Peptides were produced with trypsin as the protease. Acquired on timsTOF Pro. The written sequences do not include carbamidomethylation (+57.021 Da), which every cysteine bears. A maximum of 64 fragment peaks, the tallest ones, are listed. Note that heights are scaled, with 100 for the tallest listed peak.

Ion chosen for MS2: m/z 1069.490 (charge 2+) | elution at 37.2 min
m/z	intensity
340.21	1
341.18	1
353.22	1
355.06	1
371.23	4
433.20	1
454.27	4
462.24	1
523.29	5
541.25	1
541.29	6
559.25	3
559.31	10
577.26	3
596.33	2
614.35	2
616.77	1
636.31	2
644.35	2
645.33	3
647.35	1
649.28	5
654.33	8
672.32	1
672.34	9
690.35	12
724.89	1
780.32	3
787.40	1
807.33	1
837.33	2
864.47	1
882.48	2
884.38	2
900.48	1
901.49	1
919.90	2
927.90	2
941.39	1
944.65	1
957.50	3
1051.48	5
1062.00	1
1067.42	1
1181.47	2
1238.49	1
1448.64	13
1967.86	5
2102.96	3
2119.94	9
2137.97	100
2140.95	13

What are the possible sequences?
AVLSTSMPLGNETGMTDEER (prob. 0.99)

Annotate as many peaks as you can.
y3 +EER	433.20
y5 +TD	649.28
y6 +M	780.32
y7 +G	837.33
y9 +ET	1067.42
y10 +N	1181.47
y11 +G	1238.49
y13 +PL	1448.64
y16 2+ +TSM	884.38
y17 2+ +S	927.90
y18 +L	1967.86
b4	371.23
b6 +TS	559.31
b7 +M	690.35
b8 +P	787.40
b9 +L	900.48
b10 +G	957.50
b4-H2O	353.22
b5-H2O	454.27
b6-H2O	541.29
b7-H2O	672.34
b9-H2O	882.48
parent	2137.97
b9 isotope	901.49

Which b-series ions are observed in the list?
b4, b6, b7, b8, b9 and b10.